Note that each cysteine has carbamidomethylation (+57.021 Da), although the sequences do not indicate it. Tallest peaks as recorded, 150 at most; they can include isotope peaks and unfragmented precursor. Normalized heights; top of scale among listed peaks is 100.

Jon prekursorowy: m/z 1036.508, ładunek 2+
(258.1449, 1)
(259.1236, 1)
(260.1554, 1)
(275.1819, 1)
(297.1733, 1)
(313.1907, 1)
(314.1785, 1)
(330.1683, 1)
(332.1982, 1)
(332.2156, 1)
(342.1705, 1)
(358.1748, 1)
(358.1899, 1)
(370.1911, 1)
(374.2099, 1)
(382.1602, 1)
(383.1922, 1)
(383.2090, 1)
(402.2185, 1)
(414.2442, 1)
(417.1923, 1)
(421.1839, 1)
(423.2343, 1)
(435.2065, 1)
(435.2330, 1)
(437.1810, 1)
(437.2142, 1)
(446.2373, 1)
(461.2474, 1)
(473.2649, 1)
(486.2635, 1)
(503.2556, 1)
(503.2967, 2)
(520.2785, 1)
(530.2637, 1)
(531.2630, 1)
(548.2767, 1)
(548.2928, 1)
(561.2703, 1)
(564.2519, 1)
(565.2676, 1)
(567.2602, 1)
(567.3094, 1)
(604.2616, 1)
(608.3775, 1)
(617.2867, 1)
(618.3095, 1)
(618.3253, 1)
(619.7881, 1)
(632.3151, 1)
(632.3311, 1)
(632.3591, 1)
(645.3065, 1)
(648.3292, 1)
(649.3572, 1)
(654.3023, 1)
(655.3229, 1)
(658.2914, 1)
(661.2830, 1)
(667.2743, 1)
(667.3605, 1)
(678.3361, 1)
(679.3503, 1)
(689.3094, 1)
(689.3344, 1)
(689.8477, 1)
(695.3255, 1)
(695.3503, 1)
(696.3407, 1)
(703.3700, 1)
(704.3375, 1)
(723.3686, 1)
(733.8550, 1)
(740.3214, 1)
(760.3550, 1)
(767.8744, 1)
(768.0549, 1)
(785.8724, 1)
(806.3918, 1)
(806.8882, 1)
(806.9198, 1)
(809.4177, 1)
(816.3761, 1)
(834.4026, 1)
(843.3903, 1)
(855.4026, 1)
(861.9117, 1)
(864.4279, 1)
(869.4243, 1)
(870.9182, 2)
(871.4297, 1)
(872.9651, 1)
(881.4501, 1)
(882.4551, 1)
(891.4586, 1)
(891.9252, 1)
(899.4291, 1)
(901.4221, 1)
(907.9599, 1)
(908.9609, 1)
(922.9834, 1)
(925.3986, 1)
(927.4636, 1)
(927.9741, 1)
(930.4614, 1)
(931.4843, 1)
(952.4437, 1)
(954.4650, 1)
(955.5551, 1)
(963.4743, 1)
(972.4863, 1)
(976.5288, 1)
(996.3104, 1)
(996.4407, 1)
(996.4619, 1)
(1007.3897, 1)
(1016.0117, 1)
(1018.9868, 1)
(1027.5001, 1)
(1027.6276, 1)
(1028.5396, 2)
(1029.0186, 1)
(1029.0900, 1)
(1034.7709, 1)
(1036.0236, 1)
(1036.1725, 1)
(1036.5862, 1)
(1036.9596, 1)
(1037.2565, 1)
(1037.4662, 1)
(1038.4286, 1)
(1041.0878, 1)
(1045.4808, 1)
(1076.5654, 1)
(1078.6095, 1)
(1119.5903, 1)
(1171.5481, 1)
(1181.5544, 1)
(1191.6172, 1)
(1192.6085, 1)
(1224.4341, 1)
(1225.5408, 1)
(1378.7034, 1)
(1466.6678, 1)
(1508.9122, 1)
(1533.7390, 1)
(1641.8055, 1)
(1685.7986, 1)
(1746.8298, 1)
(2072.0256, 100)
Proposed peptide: FALESFWDGKSTAEDLQK (0.90)
Modified residues: none | Elemental formula: C94H138N22O31 | Theoretical neutral mass: 2070.9898 Da | Explained intensity: 63% | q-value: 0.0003 | Order not fixed by the main ion series: F1-A2, G9-K10, S11-T12, D15-L16
Matched peaks:
- 2072.0256: prec
- 870.9182: y15++
- 503.2967: y4
- 703.3700: y6
- 1027.5001: prec-H2O++
- 891.4586: y8
- 1076.5654: y10
- 461.2474: b4
- 996.4619: b8
- 899.4291: b16++
- 332.1982: b3
- 695.3503: b6
- 530.2637: b5-H2O
- 861.9117: y15-H2O++
- 806.8882: y14++ 13C
- 258.1449: y2-NH3
- 806.3918: y14++
- 689.3344: y12++
- 927.4636: y16++
- 954.4650: b17-H2O++
- 486.2635: y4-NH3
- 963.4743: b17++
- 632.3311: y5
- 548.2767: b5
- 1191.6172: y11

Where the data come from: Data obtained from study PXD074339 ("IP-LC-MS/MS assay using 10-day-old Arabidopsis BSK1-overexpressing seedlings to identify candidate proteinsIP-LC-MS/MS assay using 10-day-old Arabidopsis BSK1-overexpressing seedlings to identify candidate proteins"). This sample is of Arabidopsis thaliana origin. Conditions of this sample: material: seedlings; time: 10 days; extract: anti-GFP immunoprecipitation. Proteins were digested with trypsin. The instrument was timsTOF Pro, and the fragmentation method was CID.